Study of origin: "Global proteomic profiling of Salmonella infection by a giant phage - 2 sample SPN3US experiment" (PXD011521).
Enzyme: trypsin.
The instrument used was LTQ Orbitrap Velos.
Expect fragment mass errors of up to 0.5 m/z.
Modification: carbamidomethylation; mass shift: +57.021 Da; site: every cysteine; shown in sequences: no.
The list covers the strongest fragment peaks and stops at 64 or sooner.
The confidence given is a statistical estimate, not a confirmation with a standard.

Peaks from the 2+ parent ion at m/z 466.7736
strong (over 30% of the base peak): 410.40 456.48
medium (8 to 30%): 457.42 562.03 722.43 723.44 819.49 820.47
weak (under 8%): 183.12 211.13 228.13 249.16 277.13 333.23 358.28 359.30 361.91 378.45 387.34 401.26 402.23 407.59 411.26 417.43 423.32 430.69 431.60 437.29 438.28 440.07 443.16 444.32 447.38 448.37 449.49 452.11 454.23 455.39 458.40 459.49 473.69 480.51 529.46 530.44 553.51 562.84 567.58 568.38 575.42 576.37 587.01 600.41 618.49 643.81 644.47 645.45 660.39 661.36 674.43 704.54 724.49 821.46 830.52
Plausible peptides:
  LPFIESVK [0.45]
  IPFIESVK [0.45]
Fragment annotation (best match):
- 183.12: a2
- 211.13: b2
- 358.28: b3
- 361.91: y6++
- 410.40: y7++
- 444.32: y4-H2O
- 575.42: y5
- 576.37: y5 13C
- 722.43: y6
- 723.44: y6 13C
- 819.49: y7
- 820.47: y7 13C